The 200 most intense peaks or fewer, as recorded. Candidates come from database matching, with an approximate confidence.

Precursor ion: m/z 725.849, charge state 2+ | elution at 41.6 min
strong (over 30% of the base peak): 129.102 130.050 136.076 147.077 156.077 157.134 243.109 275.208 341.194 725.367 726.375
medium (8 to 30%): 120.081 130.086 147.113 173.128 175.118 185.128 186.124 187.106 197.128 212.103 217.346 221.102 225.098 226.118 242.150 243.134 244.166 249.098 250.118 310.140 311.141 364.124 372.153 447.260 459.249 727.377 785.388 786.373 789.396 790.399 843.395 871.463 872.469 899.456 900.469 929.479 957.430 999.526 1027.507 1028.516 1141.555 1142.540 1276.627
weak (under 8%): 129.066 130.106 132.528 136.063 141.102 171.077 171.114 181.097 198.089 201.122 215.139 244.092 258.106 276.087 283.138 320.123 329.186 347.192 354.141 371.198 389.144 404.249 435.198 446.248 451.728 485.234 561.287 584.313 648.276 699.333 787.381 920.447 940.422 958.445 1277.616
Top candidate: AIGDARDSLQNYQ (99%)
Elemental formula: C60H95N19O23 | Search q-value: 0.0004 | From protein: Hydrophobic surface binding protein A (NFIA_004090, A1DK14) | Position in protein: 36-48 | Order not fixed by the main ion series: A1-I2, D4-R6
Peaks accounted for:
129.066 → y1-H2O
130.050 → y1-NH3
136.076 → Y immonium
147.077 → y1
157.134 → a2
185.128 → b2
242.150 → b3
244.092 → GDA internal
310.140 → y2
311.141 → y2 isotope
584.313 → b6
699.333 → b7
786.373 → b8
787.381 → b8 isotope
871.463 → a9
872.469 → a9 isotope
899.456 → b9
999.526 → a10
1027.507 → b10
1028.516 → b10 isotope
1141.555 → b11

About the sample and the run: Trypsin shaving of the conidial surface of four Aspergillus species (A. fumigatus, A. fischeri, A. oerlinghausenensis, A. lentulus) in resting and swollen (4 h germinated) conidia. The aim is to find surface proteins unique to A. fumigatus. Three biological replicates per species. Recorded for this sample: material: conidial surface peptides (trypsin shaving); medium: potato dextrose agar. Proteolysis: trypsin. Instrument of acquisition: Q Exactive HF.